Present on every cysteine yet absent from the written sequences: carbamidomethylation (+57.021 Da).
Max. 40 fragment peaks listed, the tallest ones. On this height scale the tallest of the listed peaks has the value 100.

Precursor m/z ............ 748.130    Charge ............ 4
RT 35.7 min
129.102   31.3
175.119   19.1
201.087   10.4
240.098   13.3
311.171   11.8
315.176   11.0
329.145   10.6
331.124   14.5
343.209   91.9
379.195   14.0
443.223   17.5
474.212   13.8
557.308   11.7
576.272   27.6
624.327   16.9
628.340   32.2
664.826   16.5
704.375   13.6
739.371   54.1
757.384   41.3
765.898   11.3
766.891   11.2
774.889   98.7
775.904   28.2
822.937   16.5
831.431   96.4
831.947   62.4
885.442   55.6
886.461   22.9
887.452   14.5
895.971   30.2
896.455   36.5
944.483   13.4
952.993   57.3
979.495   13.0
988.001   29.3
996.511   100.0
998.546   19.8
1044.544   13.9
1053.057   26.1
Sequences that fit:
1. KATQQAEQLSNELATERSTAQKNESAR	very high
PTMs: none
Intensity explained: 45%
Cleavages seen: 10 of 26
Protein match: Myosin-11 (MYH11, P35749)
Protein positions: 1761-1787
Species: Homo sapiens
Measured neutral mass: 2988.491 Da
Identified fragments: 175.119 (y(1)), 201.087 (AE internal), 315.176 (y(3)-H2O), 329.145 (QAE internal), 331.124 (SNE internal), 379.195 (b(7)^2+), 443.223 (b(8)^2+), 557.308 (b(5)), 576.272 (y(5)), 624.327 (y(11)^2+), 628.340 (b(6)), 664.826 (b(12)^2+), 739.371 (y(13)^2+), 757.384 (b(7)), 774.889 (y(14)^2+), 831.431 (y(15)^2+), 885.442 (b(8))

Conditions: Sample origin: Homo sapiens. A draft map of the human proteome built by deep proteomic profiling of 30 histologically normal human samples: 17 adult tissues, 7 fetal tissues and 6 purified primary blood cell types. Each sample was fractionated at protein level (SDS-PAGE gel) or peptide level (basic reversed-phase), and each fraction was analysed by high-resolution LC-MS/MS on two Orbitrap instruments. Peptides were generated by digestion with trypsin. The method of fragmentation was HCD.